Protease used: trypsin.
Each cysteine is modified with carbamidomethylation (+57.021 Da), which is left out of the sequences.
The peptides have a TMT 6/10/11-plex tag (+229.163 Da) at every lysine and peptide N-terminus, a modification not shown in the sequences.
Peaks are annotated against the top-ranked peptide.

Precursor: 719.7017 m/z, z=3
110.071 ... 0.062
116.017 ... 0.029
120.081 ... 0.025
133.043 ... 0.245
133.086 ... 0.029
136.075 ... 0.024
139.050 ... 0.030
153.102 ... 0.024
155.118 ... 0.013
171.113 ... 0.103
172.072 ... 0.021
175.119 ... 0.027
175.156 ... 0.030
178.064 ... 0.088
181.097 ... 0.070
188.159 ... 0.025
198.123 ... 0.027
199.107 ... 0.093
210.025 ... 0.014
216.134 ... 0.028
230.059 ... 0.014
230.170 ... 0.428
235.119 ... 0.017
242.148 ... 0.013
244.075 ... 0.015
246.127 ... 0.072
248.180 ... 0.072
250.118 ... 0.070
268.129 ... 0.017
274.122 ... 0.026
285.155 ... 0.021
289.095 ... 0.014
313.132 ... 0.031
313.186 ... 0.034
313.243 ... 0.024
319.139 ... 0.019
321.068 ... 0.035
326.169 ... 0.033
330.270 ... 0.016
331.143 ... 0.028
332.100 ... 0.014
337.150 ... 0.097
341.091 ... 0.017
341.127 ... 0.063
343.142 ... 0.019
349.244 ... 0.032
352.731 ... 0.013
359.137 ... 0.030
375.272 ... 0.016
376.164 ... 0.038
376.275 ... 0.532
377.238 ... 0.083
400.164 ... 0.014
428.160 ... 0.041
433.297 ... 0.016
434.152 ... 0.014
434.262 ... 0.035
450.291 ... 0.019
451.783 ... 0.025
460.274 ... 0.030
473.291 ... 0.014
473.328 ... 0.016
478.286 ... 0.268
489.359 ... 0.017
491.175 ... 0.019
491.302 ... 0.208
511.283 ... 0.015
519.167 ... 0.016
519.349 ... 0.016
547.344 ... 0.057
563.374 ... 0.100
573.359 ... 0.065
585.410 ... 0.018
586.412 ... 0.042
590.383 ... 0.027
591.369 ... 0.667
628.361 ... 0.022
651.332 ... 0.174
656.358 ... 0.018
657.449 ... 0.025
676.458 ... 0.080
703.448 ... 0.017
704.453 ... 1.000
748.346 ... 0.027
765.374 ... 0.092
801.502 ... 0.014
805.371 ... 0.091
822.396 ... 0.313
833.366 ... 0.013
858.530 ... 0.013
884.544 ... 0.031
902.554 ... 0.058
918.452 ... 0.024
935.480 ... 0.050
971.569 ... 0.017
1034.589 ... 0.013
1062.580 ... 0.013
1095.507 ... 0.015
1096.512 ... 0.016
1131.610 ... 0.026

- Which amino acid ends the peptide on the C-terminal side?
  It is lysine (K).

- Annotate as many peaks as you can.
  y1+ = 376.275 | y2+ = 491.302 | y3+ = 651.332 | y3++ = 326.169 | y4+ = 765.374 | y5+ = 822.396 | y6+ = 935.480 | y7+ = 1095.507 | b1+ = 377.238 | b2+ = 478.286 | b3+ = 591.369 | b4+ = 704.453 | b5+ = 801.502 | b6+ = 902.554 | b7+ = 1062.580 | y2-H2O+ = 473.291 | y4-NH3+ = 748.346 | y5-NH3+ = 805.371 | y6-NH3+ = 918.452 | b2-H2O+ = 460.274 | b3-H2O+ = 573.359 | b6-H2O+ = 884.544 | a1+ = 349.244 | a2+ = 450.291 | a3+ = 563.374 | a4+ = 676.458 | a7+ = 1034.589 | int(LG) = 171.113 | int(GN) = 172.072 | int(PT-H2O) = 181.097 | int(PT) = 199.107 | int(CL-CO) = 246.127 | int(CL) = 274.122 | int(LGN) = 285.155 | int(CC) = 321.068 | int(CLG) = 331.143 | int(GNC) = 332.100 | int(PTC-H2O) = 341.127 | int(PTC) = 359.137 | int(CCL) = 434.152 | int(CCLG) = 491.175 | int(PTCC) = 519.167 | immonium F = 120.081 | immonium C(cam) = 133.043 | whole tag = 230.170 | y7+ 13C = 1096.512

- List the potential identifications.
  FTLLPTCCLGNCDK
Match confidence: confident, 99%